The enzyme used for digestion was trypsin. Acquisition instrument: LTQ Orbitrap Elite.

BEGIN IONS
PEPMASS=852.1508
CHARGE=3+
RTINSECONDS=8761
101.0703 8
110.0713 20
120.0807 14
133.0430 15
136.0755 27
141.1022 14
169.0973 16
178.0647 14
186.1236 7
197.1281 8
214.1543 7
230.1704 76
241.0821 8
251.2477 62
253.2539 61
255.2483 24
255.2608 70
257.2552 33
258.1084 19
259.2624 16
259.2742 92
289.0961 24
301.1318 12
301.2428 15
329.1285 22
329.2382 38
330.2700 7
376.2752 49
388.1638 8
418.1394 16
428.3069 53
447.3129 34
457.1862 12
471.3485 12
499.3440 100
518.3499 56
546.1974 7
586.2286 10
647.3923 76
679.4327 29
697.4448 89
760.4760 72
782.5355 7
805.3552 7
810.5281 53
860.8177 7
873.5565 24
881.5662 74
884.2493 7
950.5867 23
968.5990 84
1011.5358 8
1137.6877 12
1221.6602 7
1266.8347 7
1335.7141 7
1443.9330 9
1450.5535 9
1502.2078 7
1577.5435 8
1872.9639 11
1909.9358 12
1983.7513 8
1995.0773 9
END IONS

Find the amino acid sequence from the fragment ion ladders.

A precursor at m/z 852.1508 with charge 3+ means a neutral mass of 2553.431 Da.

y series read C-terminus first; origin at water plus a proton (19.018):
y1 376.2752: +357.2574 = K(+229.16)
y2 447.3129: +71.0377 = A
y3 518.3499: +71.0370 = A
y4 647.3923: +129.0424 = E
y5 760.4760: +113.0837 = L/I
y6 873.5565: +113.0805 = L/I
From the last y ion up to MH+: 1680.88 = unidentified residues

b-ion ladder, read starting at the N-terminus, from a single proton (1.007):
b1 329.2382: +328.2309 = V with the terminal +229.16
b2 428.3069: +99.0687 = V
b3 499.3440: +71.0371 = A
b5 697.4448: +198.1008 = a gap that fits P + T (order open)
b6 810.5281: +113.0833 = L/I
b7 881.5662: +71.0381 = A
b8 968.5990: +87.0328 = S

Given the precursor mass, the b ion at 968.5990 and the y ion at 873.5565 break bonds that are 713.29 apart: unidentified residues

The steps fix (+229.16)-VVA[gap 198.1008]LAS[gap 713.29]LLEAAK(+229.16), where a mass stands for residues that they leave open. Any L could be I.

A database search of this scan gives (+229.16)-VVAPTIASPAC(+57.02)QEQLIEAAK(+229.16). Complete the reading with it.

198.1008: PT, 198.100 by calculation
713.29: PAC(+57.02)QEQ, 713.280 by calculation
Its calculated mass is 2553.424 Da, and the precursor gives 2553.431.

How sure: 0.99
Annotation: 101.0703 Imm-Q, 133.0430 Imm-C(cam), 141.1022 internal AP-28, 169.0973 internal AP, 230.1704 intact tag, 258.1084 internal QE, 289.0961 internal C(+57.02)Q, 301.2428 a1, 329.1285 internal PAC(+57.02), 329.2382 b1, 376.2752 y1, 418.1394 internal C(+57.02)QE, 428.3069 b2, 447.3129 y2, 457.1862 internal PAC(+57.02)Q, 471.3485 a3, 499.3440 b3, 518.3499 y3, 546.1974 internal C(+57.02)QEQ, 586.2286 internal PAC(+57.02)QE, 647.3923 y4, 679.4327 b5-18, 697.4448 b5, 760.4760 y5, 782.5355 a6, 810.5281 b6, 873.5565 y6, 881.5662 b7, 950.5867 b8-18, 968.5990 b8